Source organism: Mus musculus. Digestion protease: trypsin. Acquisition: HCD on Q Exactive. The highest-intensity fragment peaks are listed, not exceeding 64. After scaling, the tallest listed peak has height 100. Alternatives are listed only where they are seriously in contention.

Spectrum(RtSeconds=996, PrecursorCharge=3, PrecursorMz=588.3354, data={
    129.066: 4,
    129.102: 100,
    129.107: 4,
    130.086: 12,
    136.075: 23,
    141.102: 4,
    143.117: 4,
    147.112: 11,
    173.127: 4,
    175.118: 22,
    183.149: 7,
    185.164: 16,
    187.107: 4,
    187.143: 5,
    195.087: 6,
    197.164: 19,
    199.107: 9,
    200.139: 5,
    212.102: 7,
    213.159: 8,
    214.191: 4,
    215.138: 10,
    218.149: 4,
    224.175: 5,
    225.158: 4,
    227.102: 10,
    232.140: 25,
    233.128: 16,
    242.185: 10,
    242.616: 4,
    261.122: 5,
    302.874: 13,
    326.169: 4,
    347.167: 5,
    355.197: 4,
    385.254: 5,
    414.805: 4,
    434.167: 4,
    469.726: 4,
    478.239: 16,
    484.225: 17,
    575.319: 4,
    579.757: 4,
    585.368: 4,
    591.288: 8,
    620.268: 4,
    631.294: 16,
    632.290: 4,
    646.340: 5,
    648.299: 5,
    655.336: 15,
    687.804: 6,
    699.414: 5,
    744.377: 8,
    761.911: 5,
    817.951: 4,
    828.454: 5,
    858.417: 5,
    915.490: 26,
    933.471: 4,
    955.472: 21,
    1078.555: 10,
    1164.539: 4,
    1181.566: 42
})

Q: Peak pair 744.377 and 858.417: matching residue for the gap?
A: The observed gap, 114.040, agrees with the residue mass of asparagine (N), 114.043.

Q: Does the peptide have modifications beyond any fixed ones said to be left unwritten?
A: Nope.

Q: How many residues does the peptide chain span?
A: Length: 15 residues.

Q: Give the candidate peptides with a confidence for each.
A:
1. KIVIKPEPNLFHDGR: firm

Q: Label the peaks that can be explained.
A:
175.118	y1
214.191	a2
224.175	b2-H2O
225.158	b2-NH3
232.140	y2
242.185	b2
242.616	y4^2
347.167	y3
355.197	internal-KPE
469.726	y8-NH3^2
478.239	y8^2
484.225	y4
591.288	y10^2
631.294	y5
655.336	y11^2
744.377	y6
817.951	y14^2
858.417	y7
955.472	y8
1164.539	y10-NH3
1181.566	y10

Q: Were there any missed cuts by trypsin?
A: n = 1; after K1.

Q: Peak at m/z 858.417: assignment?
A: The peak at m/z 858.417 is the ion y7, which here means the last 7 residues (NLFHDGR), charge 1+.

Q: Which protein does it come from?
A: Laminin subunit alpha-2 (Lama2, Q60675), residues 2604 to 2618.